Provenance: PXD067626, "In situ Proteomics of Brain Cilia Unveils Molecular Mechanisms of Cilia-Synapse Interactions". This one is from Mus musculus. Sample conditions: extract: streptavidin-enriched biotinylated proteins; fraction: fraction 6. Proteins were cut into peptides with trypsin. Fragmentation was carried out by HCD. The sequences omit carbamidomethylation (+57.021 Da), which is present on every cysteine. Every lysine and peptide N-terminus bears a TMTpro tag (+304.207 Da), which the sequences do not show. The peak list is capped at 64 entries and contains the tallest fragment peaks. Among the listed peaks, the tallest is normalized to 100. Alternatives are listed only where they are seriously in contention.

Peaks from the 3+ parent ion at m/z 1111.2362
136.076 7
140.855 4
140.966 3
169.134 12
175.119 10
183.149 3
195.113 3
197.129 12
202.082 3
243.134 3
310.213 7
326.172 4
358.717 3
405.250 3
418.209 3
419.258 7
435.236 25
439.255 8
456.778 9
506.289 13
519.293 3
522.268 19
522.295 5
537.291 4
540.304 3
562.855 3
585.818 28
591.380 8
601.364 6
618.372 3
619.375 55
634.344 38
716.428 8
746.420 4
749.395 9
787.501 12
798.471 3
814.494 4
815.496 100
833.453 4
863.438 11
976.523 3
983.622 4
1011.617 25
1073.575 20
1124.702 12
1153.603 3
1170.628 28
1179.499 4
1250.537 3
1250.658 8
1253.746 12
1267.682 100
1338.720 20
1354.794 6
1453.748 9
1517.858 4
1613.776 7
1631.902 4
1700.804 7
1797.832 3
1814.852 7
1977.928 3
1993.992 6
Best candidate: NSLPVPVLETYNSCDAPPPLNNLSPYR
Posterior probability: 99%
Other contenders: none in contention
PTMs: only the fixed ones
Elemental formula: C142[13C]7H232N36[15N]2O46S
Monoisotopic mass: 3330.6879 Da
Precursor error: -0.3 ppm
Explained intensity: 93%
Bonds covered: 23 of 26
Protein match: Actin-binding protein WASF2 (Wasf2, Q8BH43)
Residues: 114-140
Residues whose order the peaks leave open: P6-V7, N22-L23, P25-Y26
Peak identities: 136.076 [immonium Y] | 169.134 [int. PV-CO] | 175.119 [y(1)] | 195.113 [int. PP] | 197.129 [int. PV] | 202.082 [int. NS] | 243.134 [int. LE] | 310.213 [int. LPV] | 405.250 [int. PPPL] | 418.209 [y(3)-NH3] | 419.258 [b(1)] | 435.236 [y(3)] | 439.255 [int. PVLE] | 506.289 [b(2)] | 519.293 [int. PPPLN] | 522.268 [y(4)] | 537.291 [y(9)(2+)] | 540.304 [int. PVLET] | 585.818 [y(10)(2+)] | 591.380 [a(3)] | 601.364 [b(3)-H2O] | 619.375 [b(3)] | 634.344 [y(11)(2+)] | 716.428 [b(4)] | 749.395 [y(6)] | 787.501 [a(5)] | 798.471 [b(5)-NH3] | 815.496 [b(5)] | 863.438 [y(7)] | 976.523 [y(8)] | 983.622 [a(7)] | 1011.617 [b(7)] | 1073.575 [y(9)] | 1124.702 [b(8)] | 1153.603 [y(10)-NH3] | 1170.628 [y(10)] | 1250.658 [y(11)-NH3] | 1253.746 [b(9)] | 1267.682 [y(11)] | 1338.720 [y(12)] | 1354.794 [b(10)] | 1453.748 [y(13)] | 1517.858 [b(11)] | 1613.776 [y(14)] | 1631.902 [b(12)] | 1700.804 [y(15)] | 1797.832 [y(16)-NH3] | 1814.852 [y(16)] | 1977.928 [y(17)] | 1993.992 [b(15)]